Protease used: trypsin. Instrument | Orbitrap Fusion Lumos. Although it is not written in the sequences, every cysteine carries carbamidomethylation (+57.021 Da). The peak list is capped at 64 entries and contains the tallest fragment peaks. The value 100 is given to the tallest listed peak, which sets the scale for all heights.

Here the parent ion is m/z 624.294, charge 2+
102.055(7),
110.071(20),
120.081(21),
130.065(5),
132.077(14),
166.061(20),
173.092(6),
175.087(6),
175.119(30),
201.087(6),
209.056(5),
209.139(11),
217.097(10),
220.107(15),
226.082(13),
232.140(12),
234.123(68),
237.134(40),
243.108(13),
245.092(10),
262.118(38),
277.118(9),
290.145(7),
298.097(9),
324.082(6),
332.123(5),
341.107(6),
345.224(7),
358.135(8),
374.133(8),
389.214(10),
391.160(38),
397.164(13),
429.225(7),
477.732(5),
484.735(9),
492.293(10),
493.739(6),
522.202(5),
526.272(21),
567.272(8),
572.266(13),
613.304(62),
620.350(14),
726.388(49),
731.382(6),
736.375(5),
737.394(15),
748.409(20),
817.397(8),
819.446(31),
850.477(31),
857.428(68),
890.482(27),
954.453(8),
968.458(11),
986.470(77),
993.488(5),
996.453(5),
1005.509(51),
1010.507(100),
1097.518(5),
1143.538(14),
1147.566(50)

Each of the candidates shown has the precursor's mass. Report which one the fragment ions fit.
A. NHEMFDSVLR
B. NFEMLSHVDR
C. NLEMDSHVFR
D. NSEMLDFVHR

Option B, NFEMLSHVDR. Tally of matched b and y ions: 2 for A, 13 for B, 2 for C and 2 for D.

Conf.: 99%
Labelled peaks: 986.470 = y(8) | 234.123 = a(2) | 857.428 = y(7) | 613.304 = y(5) | 726.388 = y(6) | 237.134 = internal-HV | 391.160 = b(3) | 262.118 = b(2) | 175.119 = y(1) | 526.272 = y(4) | 120.081 = imm(F) | 110.071 = imm(H) | 209.139 = internal-HV-CO | 968.458 = y(8)-H2O | 245.092 = b(2)-NH3 | 389.214 = y(3) | 277.118 = internal-FE | 484.735 = y(8)-H2O++ | 374.133 = b(3)-NH3 | 567.272 = y(9)++ | 102.055 = imm(E) | 290.145 = y(2) | 493.739 = y(8)++ | 522.202 = b(4)